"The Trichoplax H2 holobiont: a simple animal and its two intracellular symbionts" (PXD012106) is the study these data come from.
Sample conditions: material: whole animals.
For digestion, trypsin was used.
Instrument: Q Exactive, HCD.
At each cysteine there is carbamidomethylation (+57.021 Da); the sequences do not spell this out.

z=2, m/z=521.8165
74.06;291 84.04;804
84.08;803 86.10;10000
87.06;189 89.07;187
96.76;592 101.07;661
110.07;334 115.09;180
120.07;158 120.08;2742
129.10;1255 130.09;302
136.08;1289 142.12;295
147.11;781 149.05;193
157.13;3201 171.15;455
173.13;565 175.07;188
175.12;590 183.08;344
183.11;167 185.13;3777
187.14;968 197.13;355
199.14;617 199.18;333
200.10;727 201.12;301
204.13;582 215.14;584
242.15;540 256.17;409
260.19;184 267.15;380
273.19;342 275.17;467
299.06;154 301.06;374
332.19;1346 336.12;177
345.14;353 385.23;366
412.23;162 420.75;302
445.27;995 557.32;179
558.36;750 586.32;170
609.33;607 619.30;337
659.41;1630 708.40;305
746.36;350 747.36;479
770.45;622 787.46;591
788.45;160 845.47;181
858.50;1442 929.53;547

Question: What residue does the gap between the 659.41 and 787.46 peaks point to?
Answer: Gap 128.05: glutamine (Q), residue mass 128.06.

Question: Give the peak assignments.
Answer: y(1) +K = 147.11, y(2) +G = 204.13, y(3) +A = 275.17, y(4) +G = 332.19, y(5) +L = 445.27, y(6) +L = 558.36, y(7) +T = 659.41, y(8) +Q = 787.46, y(9) +A = 858.50, y(10) +A = 929.53, b(2) +LA = 185.13, b(3) +A = 256.17, y(1)-H2O = 129.10, y(1)-NH3 = 130.09, y(8)-H2O++ = 385.23, y(9)-H2O++ = 420.75, a(2) = 157.13, internal TL-CO = 187.14, internal TL-H2O = 197.13, internal AQ = 200.10, internal TL = 215.14, internal LGA = 242.15, imm. T = 74.06, imm. Q-NH3 = 84.04, imm. K-NH3 = 84.08, imm. L/I = 86.10, imm. Q = 101.07

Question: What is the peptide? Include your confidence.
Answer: LAAQTLLGAGK
Certainty: 99%